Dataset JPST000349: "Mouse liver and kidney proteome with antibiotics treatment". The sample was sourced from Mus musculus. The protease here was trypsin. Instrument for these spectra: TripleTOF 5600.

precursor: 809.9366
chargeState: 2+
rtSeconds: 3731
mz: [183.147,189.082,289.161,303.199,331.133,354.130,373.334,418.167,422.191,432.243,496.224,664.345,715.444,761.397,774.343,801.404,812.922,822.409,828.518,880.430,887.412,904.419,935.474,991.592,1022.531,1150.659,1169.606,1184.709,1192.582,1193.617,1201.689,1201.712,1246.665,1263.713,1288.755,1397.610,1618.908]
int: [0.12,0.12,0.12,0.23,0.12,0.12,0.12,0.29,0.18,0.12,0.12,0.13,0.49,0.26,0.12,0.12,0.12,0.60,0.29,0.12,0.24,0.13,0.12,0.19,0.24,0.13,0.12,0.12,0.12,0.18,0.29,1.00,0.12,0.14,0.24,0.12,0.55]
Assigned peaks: {"y3": 303.199, "y4": 432.243, "y7": 715.444, "b7-NH3": 774.343, "y8": 828.518, "b8-NH3": 887.412, "y9": 991.592, "b11-H2O": 1169.606, "y11-NH3": 1184.709, "y11": 1201.712, "y12": 1288.755}
Possible identities:
#1 SENSPLYIGILEVGK, 99%
Modified residues: none
Chemical formula: C73H119N17O24
Monoisotopic mass: 1617.8614 Da
Mass error: -1.7 ppm
Explained intensity: 40%
Backbone bonds with an ion: 7 of 14
Taxon: Mus musculus
Order taken from the database: S1-N3, P5-L6, G9-L11, V13-K15